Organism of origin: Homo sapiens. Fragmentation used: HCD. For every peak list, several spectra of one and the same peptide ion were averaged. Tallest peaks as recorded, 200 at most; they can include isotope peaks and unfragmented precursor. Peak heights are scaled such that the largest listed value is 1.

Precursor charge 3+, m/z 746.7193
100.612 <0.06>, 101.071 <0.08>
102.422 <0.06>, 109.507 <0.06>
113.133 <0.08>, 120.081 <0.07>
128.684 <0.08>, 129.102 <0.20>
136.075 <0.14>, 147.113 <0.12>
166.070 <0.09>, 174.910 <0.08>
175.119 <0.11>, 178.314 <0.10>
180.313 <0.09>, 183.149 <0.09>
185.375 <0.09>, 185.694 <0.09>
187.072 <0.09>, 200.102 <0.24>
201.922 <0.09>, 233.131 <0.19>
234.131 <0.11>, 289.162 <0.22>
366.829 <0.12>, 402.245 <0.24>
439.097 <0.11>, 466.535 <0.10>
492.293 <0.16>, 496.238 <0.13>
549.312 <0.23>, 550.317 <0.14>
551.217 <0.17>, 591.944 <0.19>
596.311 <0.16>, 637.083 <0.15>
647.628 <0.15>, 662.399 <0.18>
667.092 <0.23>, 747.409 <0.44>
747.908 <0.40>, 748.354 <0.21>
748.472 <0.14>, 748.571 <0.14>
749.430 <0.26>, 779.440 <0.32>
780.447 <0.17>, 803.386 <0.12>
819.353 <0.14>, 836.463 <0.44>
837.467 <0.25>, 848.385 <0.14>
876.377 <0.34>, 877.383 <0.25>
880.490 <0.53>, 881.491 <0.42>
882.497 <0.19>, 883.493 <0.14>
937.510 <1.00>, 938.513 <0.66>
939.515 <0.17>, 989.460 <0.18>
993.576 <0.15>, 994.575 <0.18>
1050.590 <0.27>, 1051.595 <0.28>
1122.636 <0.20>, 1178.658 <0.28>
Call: M[Oxidation]ISEGDIGGIAQITSSLFLGRG
Probability correct: 0.99
Modifications: oxidation on M1
Species: Homo sapiens
Residues whose order the peaks leave open: M1-G8, G20-G22
Peaks accounted for: y3 289.162 | y4 402.245 | y5 549.312 | y6 662.399 | y7 749.430 | y8 836.463 | y9 937.510 | y10 1050.590 | y11 1178.658 | b8 819.353 | b9 876.377 | b10 989.460 | a2 233.131 | a9 848.385 | immonium Q 101.071 | immonium F 120.081 | y5 13C 550.317 | y8 13C 837.467 | b9 13C 877.383 | y9 13C 938.513 | y9 13C2 939.515 | y10 13C 1051.595